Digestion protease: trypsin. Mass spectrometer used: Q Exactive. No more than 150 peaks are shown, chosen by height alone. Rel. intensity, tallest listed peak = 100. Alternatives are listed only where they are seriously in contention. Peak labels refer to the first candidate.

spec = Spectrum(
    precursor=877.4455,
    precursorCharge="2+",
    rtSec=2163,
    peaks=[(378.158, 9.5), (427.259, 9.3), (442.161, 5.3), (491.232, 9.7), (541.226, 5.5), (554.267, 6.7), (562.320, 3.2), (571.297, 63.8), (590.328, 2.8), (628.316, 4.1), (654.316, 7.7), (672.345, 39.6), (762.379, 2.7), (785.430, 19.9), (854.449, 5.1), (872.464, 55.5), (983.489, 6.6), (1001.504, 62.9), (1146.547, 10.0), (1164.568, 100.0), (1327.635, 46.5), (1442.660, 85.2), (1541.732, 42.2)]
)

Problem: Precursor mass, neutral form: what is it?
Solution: The calculation (m/z − 1.00728) × 2 returns 1752.876 Da.

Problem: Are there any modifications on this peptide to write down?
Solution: No, nothing to report.

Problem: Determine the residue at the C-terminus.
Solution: Residue: arginine (R).

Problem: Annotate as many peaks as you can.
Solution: 427.259 -> b4 | 442.161 -> internal DYY | 554.267 -> y6-NH3 | 571.297 -> y6 | 672.345 -> y7 | 785.430 -> y8 | 854.449 -> y9-H2O | 872.464 -> y9 | 983.489 -> y10-H2O | 1001.504 -> y10 | 1164.568 -> y11 | 1327.635 -> y12 | 1442.660 -> y13 | 1541.732 -> y14

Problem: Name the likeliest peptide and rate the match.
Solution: VLVDYYESLTPAGNGR (confidence 99%)

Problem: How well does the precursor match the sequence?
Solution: Theoretical m/z 877.4414; mass error +4.7 ppm.